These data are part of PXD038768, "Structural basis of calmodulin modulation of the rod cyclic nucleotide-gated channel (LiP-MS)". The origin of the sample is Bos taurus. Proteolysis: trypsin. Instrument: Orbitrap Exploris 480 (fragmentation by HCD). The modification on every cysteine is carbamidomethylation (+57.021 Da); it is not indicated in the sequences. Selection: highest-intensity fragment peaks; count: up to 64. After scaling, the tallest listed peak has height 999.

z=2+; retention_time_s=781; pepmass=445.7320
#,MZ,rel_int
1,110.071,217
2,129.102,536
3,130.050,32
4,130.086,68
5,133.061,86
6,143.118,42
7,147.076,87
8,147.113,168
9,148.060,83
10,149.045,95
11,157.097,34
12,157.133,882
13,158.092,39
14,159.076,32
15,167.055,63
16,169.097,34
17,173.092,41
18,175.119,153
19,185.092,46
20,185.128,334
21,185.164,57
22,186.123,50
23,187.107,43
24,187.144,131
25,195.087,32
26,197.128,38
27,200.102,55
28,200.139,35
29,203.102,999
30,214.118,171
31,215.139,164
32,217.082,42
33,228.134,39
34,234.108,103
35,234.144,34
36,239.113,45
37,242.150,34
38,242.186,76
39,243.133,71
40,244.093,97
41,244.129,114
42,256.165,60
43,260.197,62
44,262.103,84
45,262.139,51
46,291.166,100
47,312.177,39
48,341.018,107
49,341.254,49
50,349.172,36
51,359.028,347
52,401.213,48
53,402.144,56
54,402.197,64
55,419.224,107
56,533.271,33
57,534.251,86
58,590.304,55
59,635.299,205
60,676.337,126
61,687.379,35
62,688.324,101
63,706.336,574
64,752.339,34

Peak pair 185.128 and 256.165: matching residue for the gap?
The residue matching the gap of 71.037 is alanine (A), residue mass 71.037.

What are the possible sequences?
ALATDQGSK
How sure: 0.99

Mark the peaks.
129.10 → y1-18
130.09 → y1-17
147.11 → y1
157.13 → a2
185.13 → b2
234.14 → y2
256.17 → b3
291.17 → y3
401.21 → y4-18
402.20 → y4-17
419.22 → y4
534.25 → y5
635.30 → y6
688.32 → y7-18
706.34 → y7

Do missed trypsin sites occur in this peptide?
Zero missed sites.

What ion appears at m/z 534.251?
m/z: 534.251 | Ion: y5 | Description: the last 5 residues (DQGSK), charge 1+

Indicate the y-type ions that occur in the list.
y1, y2, y3, y4, y5, y6 and y7.